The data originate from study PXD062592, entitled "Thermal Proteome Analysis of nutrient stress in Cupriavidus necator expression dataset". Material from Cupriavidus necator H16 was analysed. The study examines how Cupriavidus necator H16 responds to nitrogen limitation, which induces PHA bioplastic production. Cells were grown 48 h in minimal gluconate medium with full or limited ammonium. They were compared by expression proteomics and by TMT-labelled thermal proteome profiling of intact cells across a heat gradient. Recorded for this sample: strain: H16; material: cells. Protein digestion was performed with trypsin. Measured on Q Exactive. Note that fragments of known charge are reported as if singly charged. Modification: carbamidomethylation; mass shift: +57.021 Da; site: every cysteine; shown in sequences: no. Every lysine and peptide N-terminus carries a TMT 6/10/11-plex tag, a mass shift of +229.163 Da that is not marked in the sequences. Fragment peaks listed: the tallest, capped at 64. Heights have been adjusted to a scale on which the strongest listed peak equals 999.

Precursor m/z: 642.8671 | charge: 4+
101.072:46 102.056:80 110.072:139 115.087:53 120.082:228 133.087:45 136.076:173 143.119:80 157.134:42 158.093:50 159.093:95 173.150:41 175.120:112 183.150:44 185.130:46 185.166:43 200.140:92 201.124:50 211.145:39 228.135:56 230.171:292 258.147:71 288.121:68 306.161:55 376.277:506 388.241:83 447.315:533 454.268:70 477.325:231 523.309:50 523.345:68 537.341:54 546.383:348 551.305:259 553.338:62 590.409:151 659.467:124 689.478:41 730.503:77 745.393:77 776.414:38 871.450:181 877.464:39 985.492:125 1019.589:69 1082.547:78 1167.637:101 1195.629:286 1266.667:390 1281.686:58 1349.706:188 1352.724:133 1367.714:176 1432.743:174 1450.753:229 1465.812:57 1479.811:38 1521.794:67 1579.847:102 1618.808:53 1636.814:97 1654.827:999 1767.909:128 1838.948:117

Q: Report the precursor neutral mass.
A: 2567.439 Da, obtained as 4 × (m/z − 1.00728).

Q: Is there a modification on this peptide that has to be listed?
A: No modification to report.

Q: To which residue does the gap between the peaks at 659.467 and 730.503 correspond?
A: For a gap of 71.036, the match is alanine (A), with residue mass 71.037.

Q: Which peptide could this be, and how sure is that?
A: RSEPGDGGPIATTADLAALVAK (prob. 99%)

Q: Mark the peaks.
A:
m/z 102.06: immonium E
m/z 157.13: int. IA-CO
m/z 183.15: int. PI-CO
m/z 185.13: int. IA
m/z 211.15: int. PI
m/z 230.17: whole tag
m/z 288.12: int. TAD
m/z 376.28: y1
m/z 447.32: y2
m/z 546.38: y3
m/z 659.47: y4
m/z 730.50: y5
m/z 871.45: b6
m/z 985.49: b8
m/z 1082.55: b9
m/z 1167.64: a10
m/z 1195.63: b10
m/z 1266.67: b11
m/z 1349.71: b12-H2O
m/z 1367.71: b12
m/z 1450.75: b13-H2O
m/z 1521.79: b14-H2O
m/z 1636.81: b15-H2O
m/z 1654.83: b15
m/z 1767.91: b16
m/z 1838.95: b17

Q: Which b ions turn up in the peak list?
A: b6, b8, b9, b10, b11, b12, b15, b16 and b17.

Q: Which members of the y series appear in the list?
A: y1, y2, y3, y4 and y5.

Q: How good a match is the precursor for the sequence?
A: The theoretical m/z is 642.8654, which gives an error of +2.7 ppm.

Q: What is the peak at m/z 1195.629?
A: m/z 1195.629 represents b10, namely the first 10 residues (RSEPGDGGPI), charge 1+.